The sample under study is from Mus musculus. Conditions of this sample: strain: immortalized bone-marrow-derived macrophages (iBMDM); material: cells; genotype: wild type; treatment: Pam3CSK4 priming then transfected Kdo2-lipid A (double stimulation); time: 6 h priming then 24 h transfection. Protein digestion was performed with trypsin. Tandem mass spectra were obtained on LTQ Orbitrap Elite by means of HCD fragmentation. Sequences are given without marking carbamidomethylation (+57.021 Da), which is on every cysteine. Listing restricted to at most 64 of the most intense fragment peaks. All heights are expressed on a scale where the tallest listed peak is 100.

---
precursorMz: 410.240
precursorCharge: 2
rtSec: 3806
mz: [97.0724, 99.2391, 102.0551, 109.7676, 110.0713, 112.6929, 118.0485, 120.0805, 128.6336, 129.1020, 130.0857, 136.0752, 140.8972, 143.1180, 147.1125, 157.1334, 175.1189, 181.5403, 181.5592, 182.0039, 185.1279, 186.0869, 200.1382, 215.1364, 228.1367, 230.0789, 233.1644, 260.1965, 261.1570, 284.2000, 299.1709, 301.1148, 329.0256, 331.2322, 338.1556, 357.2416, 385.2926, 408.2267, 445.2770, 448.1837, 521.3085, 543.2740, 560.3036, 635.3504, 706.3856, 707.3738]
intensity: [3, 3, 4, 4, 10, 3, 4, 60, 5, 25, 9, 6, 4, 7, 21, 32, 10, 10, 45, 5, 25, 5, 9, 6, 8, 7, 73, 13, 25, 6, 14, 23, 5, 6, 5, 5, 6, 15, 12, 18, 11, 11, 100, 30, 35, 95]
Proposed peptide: IANLFNK
Estimated confidence: secure
Mods: none
Chemical formula: C38H62N10O10
Cleavages seen: 6 of 6
Termini: one end was not made by the enzyme
What each peak is: 120.0805 immonium F | 706.3856 y6 | 157.1334 a2 | 635.3504 y5 | 185.1279 b2 | 261.1570 y2 | 129.1020 y1-H2O | 147.1125 y1 | 408.2267 y3 | 299.1709 b3 | 521.3085 y4 | 130.0857 y1-NH3